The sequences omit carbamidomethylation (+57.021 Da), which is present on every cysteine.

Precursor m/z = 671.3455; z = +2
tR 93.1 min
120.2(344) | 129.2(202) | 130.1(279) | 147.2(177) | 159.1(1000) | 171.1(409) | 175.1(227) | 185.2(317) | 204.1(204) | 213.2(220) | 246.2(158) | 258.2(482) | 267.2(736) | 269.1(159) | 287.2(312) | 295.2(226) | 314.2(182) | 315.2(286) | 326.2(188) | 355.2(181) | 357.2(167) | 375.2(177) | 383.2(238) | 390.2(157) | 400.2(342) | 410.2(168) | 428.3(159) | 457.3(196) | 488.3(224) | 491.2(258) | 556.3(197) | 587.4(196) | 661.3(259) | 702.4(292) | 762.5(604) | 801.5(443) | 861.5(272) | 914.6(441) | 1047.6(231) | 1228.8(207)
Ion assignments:
147.2,y1 +K
204.1,y2 +G
390.2,y4 +AD
491.2,y5 +T
661.3,y7 +GL
762.5,y8 +T
861.5,y9 +V
1047.6,y10 +W
295.2,b2 +FF
129.2,y1-H2O
130.1,y1-NH3
587.4,y6-NH3
267.2,a2
159.1,imm W
Candidate peptides:
1. FFWVTGLTADGK [99%]
PTMs: none | Calculated mass: 1340.6765 Da | Explained intensity: 42% | Cleavages seen: 8 of 11 | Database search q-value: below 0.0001 | Precursor neutral mass: 1340.676 Da | Order not shown by the fragments: G6-L7, A9-D10

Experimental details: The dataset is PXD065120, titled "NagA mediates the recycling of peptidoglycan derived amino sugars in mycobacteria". The sample originates from Mycolicibacterium smegmatis. The sample: material: whole cells; medium: Middlebrook 7H9; time: mid-exponential phase (OD600 0.8); genotype: wild type. The proteins had been digested by trypsin. Spectra were acquired on Orbitrap Fusion. The fragment scans are low resolution (about ±0.5 m/z).